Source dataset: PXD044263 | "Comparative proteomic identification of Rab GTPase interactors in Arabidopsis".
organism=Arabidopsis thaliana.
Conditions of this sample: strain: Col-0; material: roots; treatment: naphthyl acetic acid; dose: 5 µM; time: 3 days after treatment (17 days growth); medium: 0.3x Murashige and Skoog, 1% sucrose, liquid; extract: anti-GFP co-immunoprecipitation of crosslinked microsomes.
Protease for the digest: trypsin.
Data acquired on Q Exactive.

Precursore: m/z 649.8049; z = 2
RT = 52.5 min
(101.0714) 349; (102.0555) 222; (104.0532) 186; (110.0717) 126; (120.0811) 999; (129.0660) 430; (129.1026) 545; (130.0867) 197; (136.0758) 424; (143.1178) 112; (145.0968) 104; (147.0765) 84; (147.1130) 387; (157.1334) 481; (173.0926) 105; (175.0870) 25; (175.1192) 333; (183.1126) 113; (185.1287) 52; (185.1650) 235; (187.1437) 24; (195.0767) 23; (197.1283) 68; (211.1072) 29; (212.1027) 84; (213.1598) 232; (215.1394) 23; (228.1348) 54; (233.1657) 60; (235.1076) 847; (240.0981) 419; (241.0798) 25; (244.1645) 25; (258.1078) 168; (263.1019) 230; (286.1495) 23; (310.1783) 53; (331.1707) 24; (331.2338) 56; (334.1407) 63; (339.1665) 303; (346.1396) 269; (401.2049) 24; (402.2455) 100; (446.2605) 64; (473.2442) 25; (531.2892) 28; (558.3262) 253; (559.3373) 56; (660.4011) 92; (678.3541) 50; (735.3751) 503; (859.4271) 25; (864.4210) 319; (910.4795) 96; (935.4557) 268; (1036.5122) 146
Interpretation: DFTAEGFEVQR - 0.99
Theoretical neutral mass: 1297.5939 Da
Precursor mass error: +1.1 ppm
Share of listed intensity explained: 50%
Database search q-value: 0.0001
Neutral mass: 1297.595 Da
Residues whose order the peaks leave open: D1-F2, V9-Q10
Assignments: 101.0714 = Q immonium; 102.0555 = E immonium; 120.0811 = F immonium; 175.1192 = y1; 235.1076 = a2; 240.0981 = int AEG-H2O; 258.1078 = int AEG; 263.1019 = b2; 286.1495 = y2-NH3; 331.1707 = y5-NH3^2+; 334.1407 = int EGF; 346.1396 = b3-H2O; 402.2455 = y3; 531.2892 = y4; 678.3541 = y5; 735.3751 = y6; 864.4210 = y7; 935.4557 = y8; 1036.5122 = y9